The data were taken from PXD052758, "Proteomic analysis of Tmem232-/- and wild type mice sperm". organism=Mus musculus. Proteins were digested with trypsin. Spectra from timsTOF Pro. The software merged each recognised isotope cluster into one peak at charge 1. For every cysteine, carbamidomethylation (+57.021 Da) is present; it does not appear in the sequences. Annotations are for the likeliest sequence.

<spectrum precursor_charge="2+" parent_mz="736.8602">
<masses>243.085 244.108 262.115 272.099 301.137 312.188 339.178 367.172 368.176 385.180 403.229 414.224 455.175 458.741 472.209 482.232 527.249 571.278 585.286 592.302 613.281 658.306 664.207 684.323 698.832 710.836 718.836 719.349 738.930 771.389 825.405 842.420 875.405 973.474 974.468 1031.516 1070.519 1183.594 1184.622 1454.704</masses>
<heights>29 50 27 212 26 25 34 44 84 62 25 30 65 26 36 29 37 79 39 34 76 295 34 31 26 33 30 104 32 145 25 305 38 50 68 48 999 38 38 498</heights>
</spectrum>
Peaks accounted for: 472.209 -> y3+ | 571.278 -> y4+ | 658.306 -> y5+ | 771.389 -> y6+ | 842.420 -> y7+ | 973.474 -> y8+ | 1070.519 -> y9+ | 1183.594 -> y10+ | 592.302 -> y10++ | 455.175 -> y3-NH3+ | 825.405 -> y7-NH3+ | 527.249 -> y9-NH3++ | 272.099 -> b2-H2O+ | 385.180 -> b3-H2O+ | 482.232 -> b4-H2O+ | 613.281 -> b5-H2O+ | 684.323 -> b6-H2O+ | 262.115 -> a2+
Proposed peptide: W(ox)SLPMALSVCHR
ID confidence: very high
Molecular formula: C64H101N19O17S2
Monoisotopic mass: 1471.7064 Da
Matched intensity: 65%
Bonds covered: 8 of 11
Protein: Succinate dehydrogenase cytochrome b560 subunit, mitochondrial (Sdhc, Q9CZB0)
Organism: Mus musculus
Measured neutral mass: 1471.706 Da